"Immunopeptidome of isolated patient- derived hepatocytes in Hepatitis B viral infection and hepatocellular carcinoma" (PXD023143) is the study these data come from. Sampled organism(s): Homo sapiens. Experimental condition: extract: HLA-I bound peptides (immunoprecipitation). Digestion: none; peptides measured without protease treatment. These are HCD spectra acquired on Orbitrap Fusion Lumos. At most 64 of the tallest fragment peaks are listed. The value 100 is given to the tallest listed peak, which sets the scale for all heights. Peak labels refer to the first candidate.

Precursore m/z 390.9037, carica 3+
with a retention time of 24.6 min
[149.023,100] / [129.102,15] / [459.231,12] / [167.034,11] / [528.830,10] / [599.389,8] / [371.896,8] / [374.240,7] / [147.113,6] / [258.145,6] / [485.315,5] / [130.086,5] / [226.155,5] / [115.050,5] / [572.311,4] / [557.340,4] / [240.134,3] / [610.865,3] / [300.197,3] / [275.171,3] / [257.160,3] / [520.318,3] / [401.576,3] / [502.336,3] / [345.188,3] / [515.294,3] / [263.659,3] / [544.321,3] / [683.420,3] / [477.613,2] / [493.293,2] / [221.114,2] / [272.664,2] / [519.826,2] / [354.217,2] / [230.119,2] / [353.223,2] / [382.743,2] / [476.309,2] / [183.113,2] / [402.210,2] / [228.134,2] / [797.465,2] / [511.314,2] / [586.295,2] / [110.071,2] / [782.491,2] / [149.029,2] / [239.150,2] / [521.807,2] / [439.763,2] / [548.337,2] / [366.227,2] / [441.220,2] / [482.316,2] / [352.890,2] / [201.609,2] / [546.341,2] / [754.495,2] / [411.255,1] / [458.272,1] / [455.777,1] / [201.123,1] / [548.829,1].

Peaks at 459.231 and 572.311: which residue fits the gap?
The spacing comes out at 113.080. That corresponds to leucine or isoleucine (L/I), residue mass 113.084.

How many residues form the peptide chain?
Number of residues: 11.

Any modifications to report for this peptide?
No, there is none to report.

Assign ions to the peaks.
129.102 is y1-H2O; 459.231 is b5; 528.830 is y9 2+; 599.389 is y5; 371.896 is y10 3+; 374.240 is y3; 147.113 is y1; 258.145 is y2-NH3; 485.315 is y8 2+; 130.086 is y1-NH3; 115.050 is b2; 572.311 is b6; 557.340 is y10 2+; 300.197 is y5 2+; 275.171 is y2; 257.160 is y2-H2O; 520.318 is y9-NH3 2+; 502.336 is y4; 345.188 is internal-STR; 544.321 is a6; 221.114 is b5-H2O 2+; 519.826 is y9-H2O 2+; 230.119 is b5 2+; 353.223 is y9 3+ isotope; 476.309 is y8-H2O 2+; 402.210 is internal-GSTR; 797.465 is b8; 439.763 is b9-H2O 2+; 548.337 is y10-H2O 2+; 441.220 is b5-H2O; 352.890 is y9 3+; 458.272 is internal-STRI; 548.829 is y10-NH3 2+

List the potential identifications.
GGSTRIPKVQK (very high, 99%)